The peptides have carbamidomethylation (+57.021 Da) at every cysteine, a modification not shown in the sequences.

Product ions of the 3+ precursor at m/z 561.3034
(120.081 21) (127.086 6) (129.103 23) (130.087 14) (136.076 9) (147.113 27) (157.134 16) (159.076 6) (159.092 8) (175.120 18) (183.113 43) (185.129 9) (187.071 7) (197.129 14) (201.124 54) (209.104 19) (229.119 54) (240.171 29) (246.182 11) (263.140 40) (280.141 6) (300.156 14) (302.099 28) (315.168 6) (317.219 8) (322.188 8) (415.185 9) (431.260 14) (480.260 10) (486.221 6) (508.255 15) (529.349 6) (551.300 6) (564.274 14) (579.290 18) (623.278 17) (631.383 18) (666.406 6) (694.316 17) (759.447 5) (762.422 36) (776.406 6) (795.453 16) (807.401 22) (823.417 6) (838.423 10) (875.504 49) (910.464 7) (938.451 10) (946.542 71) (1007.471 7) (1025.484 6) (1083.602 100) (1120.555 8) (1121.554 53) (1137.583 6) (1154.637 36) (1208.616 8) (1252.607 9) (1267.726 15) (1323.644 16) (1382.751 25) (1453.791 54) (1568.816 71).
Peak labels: 147.113 -> y1 +K | 246.182 -> y2 +V | 317.219 -> y3 +A | 431.260 -> y4 +N | 631.383 -> y6 +SI | 762.422 -> y7 +M | 875.504 -> y8 +L | 946.542 -> y9 +A | 1083.602 -> y10 +H | 1154.637 -> y11 +A | 1267.726 -> y12 +I | 1382.751 -> y13 +D | 1453.791 -> y14 +A | 1568.816 -> y15 +D | 229.119 -> b2 +LD | 300.156 -> b3 +A | 415.185 -> b4 +D | 807.401 -> b8 | 129.103 -> y1-H2O | 130.087 -> y1-NH3 | 776.406 -> y15-NH3^2+ | 1120.555 -> b11-H2O | 201.124 -> a2 | 157.134 -> internal-IA-CO | 159.076 -> internal-DA-CO | 185.129 -> internal-IA | 187.071 -> internal-DA | 209.104 -> internal-AH | 280.141 -> internal-AHA | 302.099 -> internal-DAD | 315.168 -> internal-SIN | 322.188 -> internal-IAH
Candidate: LDADIAHALMSINAVK (confidence 99%)
Modified residues: none; Formula: C73H124N20O23S; Intensity explained: 65%; Backbone bonds with an ion: 14 of 15; Measured neutral mass: 1680.888 Da; Order not fixed by the main ion series: S11-I12

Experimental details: The sample was prepared from Enterobacter cloacae. Recorded for this sample: strain: ATCC 23355; material: cell lysate; extract: streptavidin enrichment of click-labelled proteins. Enzyme: trypsin. Note that the instrument was Q Exactive Plus. Fragments with a clear isotope pattern were recalculated as singly charged ions.